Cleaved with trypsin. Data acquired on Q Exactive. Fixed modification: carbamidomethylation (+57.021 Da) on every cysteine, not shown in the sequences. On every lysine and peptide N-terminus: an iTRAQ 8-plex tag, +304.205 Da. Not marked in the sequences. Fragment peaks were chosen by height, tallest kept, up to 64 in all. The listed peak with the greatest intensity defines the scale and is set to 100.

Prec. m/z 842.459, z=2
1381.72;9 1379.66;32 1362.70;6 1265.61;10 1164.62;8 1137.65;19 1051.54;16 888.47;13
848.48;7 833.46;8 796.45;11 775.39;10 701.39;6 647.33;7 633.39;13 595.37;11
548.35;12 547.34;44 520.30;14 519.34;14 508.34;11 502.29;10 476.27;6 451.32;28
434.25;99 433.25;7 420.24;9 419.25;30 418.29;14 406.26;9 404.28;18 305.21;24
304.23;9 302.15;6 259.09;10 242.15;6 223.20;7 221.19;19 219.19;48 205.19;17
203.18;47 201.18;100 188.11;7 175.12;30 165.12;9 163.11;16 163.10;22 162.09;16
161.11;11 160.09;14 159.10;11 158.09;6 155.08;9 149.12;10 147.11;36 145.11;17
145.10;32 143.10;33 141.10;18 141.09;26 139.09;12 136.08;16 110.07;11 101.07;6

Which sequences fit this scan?
1. NTLYLQMNNLR, probability 0.99

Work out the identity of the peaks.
{"Imm-Q": 101.07, "Imm-Y": 136.08, "y(1)-NH3": 158.09, "y(1)": 175.12, "b(1)": 419.25, "b(2)-H2O": 502.29, "b(2)": 520.30, "b(3)": 633.39, "y(5)": 647.33, "y(6)": 775.39, "b(4)": 796.45, "parent-H2O²⁺": 833.46, "y(7)": 888.47, "y(8)": 1051.54, "y(9)": 1164.62}

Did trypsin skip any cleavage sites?
Zero missed sites.

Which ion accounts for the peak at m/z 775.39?
m/z 775.39 is identified as y(6), representing the last 6 residues (QMNNLR), charge 1+.

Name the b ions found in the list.
b1, b2, b3 and b4.